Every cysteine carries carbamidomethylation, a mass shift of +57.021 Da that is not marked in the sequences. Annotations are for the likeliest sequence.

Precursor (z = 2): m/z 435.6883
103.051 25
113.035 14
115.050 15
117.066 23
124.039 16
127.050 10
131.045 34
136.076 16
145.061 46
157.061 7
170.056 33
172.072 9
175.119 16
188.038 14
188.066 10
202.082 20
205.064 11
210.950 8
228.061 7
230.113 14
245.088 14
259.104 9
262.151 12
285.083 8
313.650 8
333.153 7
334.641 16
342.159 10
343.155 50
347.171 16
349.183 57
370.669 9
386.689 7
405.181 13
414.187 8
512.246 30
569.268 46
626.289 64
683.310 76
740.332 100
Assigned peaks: 740.332 y8, 683.310 y7, 626.289 y6, 349.183 y3, 569.268 y5, 131.045 b1, 170.056 b2-H2O, 512.246 y4, 103.051 a1, 175.119 y1, 136.076 Y immonium, 115.050 int(GG), 245.088 b3, 262.151 y2, 342.159 y7++, 188.066 b2, 370.669 y8++, 172.072 int(GGG), 313.650 y6++, 333.153 y7-H2O++
First choice: [Carbamyl]-SGGGGYSSR - firm
Elemental formula: C33H51N13O15 | Theoretical neutral mass: 869.3628 Da | Precursor mass error: -0.8 ppm | Share of listed intensity explained: 65% | Bond coverage: 8 of 8 | Organism: Homo sapiens

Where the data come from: The analysed material came from Homo sapiens. The sample: material: cells; strain: 143B.TK- and its rho0 derivative (mixed); method: SILAC labelling, Q Exactive; silac mix: rho0 cells versus parental 143B.TK- cells. Digest: trypsin. Ions fragmented via HCD.